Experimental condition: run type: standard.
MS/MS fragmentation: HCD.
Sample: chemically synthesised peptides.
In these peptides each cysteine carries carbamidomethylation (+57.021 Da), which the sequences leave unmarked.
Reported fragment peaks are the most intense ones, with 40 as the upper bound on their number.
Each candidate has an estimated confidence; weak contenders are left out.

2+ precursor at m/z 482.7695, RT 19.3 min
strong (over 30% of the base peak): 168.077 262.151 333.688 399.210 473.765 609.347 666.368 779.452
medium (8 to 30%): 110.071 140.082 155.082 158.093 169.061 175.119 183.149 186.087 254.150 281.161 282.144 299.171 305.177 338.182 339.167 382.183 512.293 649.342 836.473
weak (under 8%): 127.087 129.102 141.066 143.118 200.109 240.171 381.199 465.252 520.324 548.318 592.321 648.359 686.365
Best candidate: QGLGPIHSR 0.99
Elemental formula: C41H69N15O12
Observed mass: 963.524 Da
Order not fixed by the main ion series: none
Fragment assignments:
- 175.119: y1
- 262.151: y2
- 399.210: y3
- 512.293: y4
- 609.347: y5
- 305.177: y5^2
- 666.368: y6
- 333.688: y6^2
- 779.452: y7
- 836.473: y8
- 186.087: b2
- 299.171: b3
- 381.199: y3-18
- 382.183: y3-17
- 592.321: y5-17
- 648.359: y6-18
- 649.342: y6-17
- 168.077: b2-18
- 169.061: b2-17
- 281.161: b3-18
- 282.144: b3-17
- 338.182: b4-18
- 339.167: b4-17
- 548.318: b6-18
- 686.365: b7-17
- 158.093: a2
- 473.765: precursor-18^2
- 127.087: int(GP-28)
- 155.082: int(GP)
- 110.071: H immonium